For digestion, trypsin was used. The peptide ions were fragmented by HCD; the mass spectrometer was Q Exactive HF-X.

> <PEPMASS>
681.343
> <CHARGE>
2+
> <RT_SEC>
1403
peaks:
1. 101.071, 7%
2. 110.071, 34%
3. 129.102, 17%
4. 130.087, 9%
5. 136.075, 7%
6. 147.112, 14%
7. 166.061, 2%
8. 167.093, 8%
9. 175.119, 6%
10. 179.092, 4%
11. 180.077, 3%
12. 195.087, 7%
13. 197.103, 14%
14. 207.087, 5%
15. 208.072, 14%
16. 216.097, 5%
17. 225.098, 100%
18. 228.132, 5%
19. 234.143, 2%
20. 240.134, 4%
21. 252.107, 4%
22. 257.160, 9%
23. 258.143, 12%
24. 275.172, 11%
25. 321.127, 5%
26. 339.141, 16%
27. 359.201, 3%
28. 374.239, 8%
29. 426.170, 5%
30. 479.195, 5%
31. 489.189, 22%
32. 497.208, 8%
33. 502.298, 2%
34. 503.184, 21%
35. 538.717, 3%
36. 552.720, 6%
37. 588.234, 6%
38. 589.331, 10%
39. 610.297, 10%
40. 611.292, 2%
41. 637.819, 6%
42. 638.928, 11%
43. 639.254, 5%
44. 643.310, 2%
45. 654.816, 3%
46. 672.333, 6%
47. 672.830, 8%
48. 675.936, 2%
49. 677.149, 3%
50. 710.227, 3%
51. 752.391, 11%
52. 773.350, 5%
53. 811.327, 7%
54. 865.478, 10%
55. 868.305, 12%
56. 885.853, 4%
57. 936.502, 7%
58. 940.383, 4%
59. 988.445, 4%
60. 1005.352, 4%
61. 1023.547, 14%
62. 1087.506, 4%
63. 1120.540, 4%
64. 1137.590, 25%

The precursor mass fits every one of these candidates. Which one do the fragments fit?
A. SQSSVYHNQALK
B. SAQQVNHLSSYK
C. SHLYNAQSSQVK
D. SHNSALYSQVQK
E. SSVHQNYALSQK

Option: D; peptide: SHNSALYSQVQK. The counts of b and y ions that match are 3 for A, 2 for B, 6 for C, 19 for D and 4 for E.

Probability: 99%
Identified fragments:
- imm Q, 101.071
- imm H, 110.071
- y(1)-H2O, 129.102
- y(1)-NH3, 130.087
- imm Y, 136.075
- y(1), 147.112
- a(2), 197.103
- b(2)-H2O, 207.087
- int(SQ), 216.097
- b(2), 225.098
- int(QV), 228.132
- int(HN), 252.107
- y(2)-H2O, 257.160
- y(2)-NH3, 258.143
- y(2), 275.172
- b(3)-H2O, 321.127
- b(3), 339.141
- y(3), 374.239
- b(4), 426.170
- b(5)-H2O, 479.195
- b(5), 497.208
- y(4), 502.298
- y(5), 589.331
- b(6), 610.297
- y(11)(2+), 637.819
- parent-H2O(2+), 672.333
- parent-NH3(2+), 672.830
- y(6), 752.391
- b(7), 773.350
- y(7), 865.478
- y(8), 936.502
- b(9), 988.445
- y(9), 1023.547
- b(10), 1087.506
- y(10), 1137.590